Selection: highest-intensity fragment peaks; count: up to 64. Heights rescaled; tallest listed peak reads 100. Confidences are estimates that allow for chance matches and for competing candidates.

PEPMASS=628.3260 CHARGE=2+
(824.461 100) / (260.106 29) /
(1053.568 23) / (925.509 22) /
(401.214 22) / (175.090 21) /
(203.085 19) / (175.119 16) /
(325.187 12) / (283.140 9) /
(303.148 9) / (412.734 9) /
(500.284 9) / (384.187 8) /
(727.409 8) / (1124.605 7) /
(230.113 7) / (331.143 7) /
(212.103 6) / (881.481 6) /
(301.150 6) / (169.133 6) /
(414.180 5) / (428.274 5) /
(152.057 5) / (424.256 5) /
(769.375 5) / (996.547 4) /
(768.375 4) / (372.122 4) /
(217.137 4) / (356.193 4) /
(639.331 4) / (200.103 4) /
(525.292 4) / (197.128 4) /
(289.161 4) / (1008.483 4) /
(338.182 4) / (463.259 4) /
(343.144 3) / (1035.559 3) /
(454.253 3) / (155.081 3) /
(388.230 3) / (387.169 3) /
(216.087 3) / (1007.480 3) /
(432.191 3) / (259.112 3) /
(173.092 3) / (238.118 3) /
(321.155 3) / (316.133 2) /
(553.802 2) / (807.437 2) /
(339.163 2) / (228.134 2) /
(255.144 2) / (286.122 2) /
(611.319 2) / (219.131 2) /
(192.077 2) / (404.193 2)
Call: MAGATPVQVPER
Match confidence: 0.99
Lower-ranked matches: n/a
Modifications: none
Formula: C53H90N16O17S
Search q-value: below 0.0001
Species: Ruegeria pomeroyi
Residues the ladder does not order: V7-Q8, P10-E11
Explained peaks:
y1	175.119
y3	401.214
y4	500.284
y6	727.409
y7	824.461
y7^2	412.734
y8	925.509
y8^2	463.259
y9	996.547
y10	1053.568
y11	1124.605
b2	203.085
b3	260.106
b4	331.143
b5	432.191
y3-NH3	384.187
y5-NH3	611.319
y7-NH3	807.437
y8-H2O^2	454.253
y10-H2O	1035.559
y11-H2O^2	553.802
b5-H2O	414.180
a2	175.090
a4	303.148
a5	404.193
int AT-H2O	155.081
int PV-CO	169.133
int AT	173.092
int PV	197.128
int AGA	200.103
int GAT-H2O	212.103
int VQ	228.134
int GAT	230.113
int AGAT	301.150
int PVQ	325.187
int PVQV	424.256

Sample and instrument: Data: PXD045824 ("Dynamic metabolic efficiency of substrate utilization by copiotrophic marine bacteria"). The study's record names Alteromonas macleodii and Ruegeria pomeroyi DSS-3. Conditions of this sample: strain: DSS-3; material: cells; medium: glucose + acetate. Protease for the digest: trypsin. Instrument used: Orbitrap Fusion.